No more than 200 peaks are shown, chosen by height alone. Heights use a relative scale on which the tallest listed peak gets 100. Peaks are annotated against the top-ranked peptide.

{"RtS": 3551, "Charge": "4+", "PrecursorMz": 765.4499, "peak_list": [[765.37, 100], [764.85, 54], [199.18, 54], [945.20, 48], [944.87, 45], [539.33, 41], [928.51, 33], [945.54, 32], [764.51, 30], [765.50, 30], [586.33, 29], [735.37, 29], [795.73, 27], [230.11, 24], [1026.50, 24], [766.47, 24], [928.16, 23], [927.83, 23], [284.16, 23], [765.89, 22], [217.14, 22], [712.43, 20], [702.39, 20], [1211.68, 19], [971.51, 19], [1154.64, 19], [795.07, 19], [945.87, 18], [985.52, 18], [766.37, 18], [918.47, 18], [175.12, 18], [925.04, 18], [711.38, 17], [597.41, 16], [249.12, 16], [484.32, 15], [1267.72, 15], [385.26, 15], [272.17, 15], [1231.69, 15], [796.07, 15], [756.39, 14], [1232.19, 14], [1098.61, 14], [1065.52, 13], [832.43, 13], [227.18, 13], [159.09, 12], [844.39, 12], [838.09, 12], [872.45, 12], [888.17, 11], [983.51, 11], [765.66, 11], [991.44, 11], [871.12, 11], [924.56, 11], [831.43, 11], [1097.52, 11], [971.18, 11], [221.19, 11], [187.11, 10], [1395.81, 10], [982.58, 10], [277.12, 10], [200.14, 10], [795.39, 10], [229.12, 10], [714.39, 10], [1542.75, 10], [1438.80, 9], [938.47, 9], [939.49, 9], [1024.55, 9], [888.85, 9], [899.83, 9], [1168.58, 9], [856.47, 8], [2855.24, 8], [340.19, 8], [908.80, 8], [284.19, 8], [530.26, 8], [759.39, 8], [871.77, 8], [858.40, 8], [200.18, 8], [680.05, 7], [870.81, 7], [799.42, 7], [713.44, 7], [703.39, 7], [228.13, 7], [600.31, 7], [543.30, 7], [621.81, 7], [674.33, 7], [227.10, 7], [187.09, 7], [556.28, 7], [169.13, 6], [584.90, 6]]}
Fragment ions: 175.12 y1+ +R, 272.17 y2+ +P, 385.26 y3+ +I, 484.32 y4+ +V, 712.43 y6+ +DL, 1154.64 y10+, 1267.72 y11+ +L, 1395.81 y12+ +K, 888.17 y23+++, 944.87 y25+++ +GL, 982.58 y26+++ +I, 227.18 b2+ +LI, 284.19 b3+ +G, 597.41 b6+ +LVT, 1098.61 b10+, 1211.68 b11+ +I, 1231.69 b22++, 199.18 a2+, 200.18 a2+ isotope, 713.44 y6+ isotope, 945.20 y25+++ isotope, 945.54 y25+++ 2nd isotope, 945.87 y25+++ 3rd isotope, 1232.19 b22++ isotope
Proposed peptides:
  LIGLVTSREEIPELLKLDDVIDLVIPR, probability 99%
PTMs: none; Monoisotopic mass: 3057.7689 Da; Mass error: +0.5 ppm; Backbone bonds with an ion: 16 of 26; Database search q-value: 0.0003; Measured neutral mass: 3057.770 Da; Residues whose order the peaks leave open: V5-T6, S7-E10, P12-L15, D18-I21

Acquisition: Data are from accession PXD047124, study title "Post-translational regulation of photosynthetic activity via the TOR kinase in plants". Sample: Nicotiana benthamiana. Digestion was done with trypsin. Instrument: Q Exactive (fragmentation by HCD).